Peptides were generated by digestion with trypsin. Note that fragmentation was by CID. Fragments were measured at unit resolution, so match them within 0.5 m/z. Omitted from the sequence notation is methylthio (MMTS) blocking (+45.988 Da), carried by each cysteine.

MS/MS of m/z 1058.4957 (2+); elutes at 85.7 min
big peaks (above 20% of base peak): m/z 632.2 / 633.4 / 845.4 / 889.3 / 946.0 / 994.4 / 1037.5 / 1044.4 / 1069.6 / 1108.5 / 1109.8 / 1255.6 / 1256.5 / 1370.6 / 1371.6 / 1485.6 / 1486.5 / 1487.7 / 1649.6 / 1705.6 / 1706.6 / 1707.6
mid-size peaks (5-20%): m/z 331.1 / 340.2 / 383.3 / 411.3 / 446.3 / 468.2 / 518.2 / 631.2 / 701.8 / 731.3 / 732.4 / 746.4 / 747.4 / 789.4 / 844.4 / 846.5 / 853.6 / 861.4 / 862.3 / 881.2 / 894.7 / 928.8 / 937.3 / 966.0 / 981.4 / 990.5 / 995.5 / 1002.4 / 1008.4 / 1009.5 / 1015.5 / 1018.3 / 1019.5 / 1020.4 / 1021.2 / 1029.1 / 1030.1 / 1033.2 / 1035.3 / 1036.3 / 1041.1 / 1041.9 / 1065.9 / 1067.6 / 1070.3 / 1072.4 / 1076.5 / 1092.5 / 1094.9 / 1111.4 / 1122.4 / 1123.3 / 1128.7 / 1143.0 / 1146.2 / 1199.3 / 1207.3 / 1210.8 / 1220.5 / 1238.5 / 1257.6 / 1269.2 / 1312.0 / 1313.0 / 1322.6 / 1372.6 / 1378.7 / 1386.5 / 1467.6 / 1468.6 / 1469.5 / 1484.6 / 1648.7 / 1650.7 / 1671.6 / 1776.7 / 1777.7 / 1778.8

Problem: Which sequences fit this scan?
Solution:
1) LLLAGYDDFNCNVWDALK [0.99]

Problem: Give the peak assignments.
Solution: 331.1 y3; 446.3 y4; 632.2 y5; 731.3 y6; 845.4 y7; 994.4 y8; 1108.5 y9; 1255.6 y10; 1370.6 y11; 1485.6 y12; 1648.7 y13; 1705.6 y14; 1776.7 y15; 889.3 y15++; 1002.4 y17++; 340.2 b3; 411.3 b4; 468.2 b5; 746.4 b7; 861.4 b8; 1008.4 b9; 1122.4 b10; 1484.6 b13; 1238.5 y10-NH3; 1468.6 y12-NH3; 990.5 b9-H2O; 383.3 a4; 1467.6 b13-NH3 or y12-H2O; 732.4 y6 M+1; 846.5 y7 M+1; 862.3 b8 M+1; 995.5 y8 M+1; 1009.5 b9 M+1; 1469.5 y12-NH3 M+1; 1486.5 y12 M+1

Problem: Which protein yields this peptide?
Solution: Guanine nucleotide-binding protein G(I)/G(S)/G(T) subunit beta-1 (GNB1, P62873, Homo sapiens), residues 284 to 301.

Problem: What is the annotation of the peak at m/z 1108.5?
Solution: Assignment for m/z 1108.5: y9, i.e. the last 9 residues (NCNVWDALK), charge 1+.